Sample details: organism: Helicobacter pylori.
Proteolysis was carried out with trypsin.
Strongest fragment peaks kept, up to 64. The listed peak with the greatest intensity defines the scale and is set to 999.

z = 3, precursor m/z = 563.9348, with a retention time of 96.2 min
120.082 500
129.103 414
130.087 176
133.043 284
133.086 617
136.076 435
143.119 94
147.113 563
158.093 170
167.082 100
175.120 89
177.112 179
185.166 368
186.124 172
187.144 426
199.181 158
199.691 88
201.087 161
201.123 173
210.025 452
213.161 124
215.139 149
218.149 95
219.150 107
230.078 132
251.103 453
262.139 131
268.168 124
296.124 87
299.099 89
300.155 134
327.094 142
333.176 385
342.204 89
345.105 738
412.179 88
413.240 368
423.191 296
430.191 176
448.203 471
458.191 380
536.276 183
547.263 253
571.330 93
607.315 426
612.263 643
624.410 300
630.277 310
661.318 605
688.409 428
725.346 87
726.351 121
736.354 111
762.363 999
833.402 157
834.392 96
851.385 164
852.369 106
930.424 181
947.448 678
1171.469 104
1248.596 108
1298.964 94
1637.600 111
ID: N[+0.9840]GGDIATINATNVDADK (0.98)
Mods: deamidation on N1 | Chemical formula: C68H112N20O30 | Theoretical neutral mass: 1688.7853 Da | Error: -1.6 ppm | Share of listed intensity explained: 50% | Backbone bonds with an ion: 13 of 16 | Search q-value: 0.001 | Residues the ladder does not order: N1-G3, A6-T7
Peak labels:
129.103 → y1-H2O
130.087 → y1-NH3
147.113 → y1
187.144 → int. TI-CO
215.139 → int. TI
230.078 → b3
262.139 → y2
300.155 → int. DIA
327.094 → b4-H2O
333.176 → y3
345.105 → b4
430.191 → y4-H2O
448.203 → y4
458.191 → b5
547.263 → y5
612.263 → b7-H2O
630.277 → b7
661.318 → y6
725.346 → b8-H2O
762.363 → y7
833.402 → y8
930.424 → y9-NH3
947.448 → y9